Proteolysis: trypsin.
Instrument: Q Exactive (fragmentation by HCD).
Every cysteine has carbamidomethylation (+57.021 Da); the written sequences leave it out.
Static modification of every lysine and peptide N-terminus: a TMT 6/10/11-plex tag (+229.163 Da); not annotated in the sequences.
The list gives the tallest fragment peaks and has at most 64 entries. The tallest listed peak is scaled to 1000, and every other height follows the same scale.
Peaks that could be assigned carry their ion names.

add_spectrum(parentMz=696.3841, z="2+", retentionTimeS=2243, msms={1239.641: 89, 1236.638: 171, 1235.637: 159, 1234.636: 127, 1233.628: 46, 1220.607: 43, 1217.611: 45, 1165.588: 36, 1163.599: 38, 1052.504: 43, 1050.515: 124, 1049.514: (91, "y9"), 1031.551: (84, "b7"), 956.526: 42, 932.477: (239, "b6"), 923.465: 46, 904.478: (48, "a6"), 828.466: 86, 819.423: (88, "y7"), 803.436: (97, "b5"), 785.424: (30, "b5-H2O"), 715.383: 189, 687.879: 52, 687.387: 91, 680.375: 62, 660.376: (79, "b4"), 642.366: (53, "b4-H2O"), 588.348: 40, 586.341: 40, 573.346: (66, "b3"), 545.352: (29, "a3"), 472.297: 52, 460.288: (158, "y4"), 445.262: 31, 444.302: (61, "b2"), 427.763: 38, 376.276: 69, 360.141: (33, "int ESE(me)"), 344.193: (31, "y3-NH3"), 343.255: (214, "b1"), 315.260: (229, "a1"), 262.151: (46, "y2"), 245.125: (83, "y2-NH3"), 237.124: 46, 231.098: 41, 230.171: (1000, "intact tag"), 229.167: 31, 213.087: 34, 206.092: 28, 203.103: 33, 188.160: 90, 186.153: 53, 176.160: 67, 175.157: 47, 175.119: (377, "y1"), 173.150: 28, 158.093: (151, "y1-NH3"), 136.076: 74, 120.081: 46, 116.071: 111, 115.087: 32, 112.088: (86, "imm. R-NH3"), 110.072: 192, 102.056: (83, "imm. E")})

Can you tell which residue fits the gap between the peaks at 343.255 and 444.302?
Peak-to-peak difference 101.047; matches threonine (T), residue mass 101.048.

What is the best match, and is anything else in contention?
ITESE(me)EVVSR (high, 90%)

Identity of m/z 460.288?
mz=460.288; ion=y4; description=the last 4 residues (VVSR), charge 1+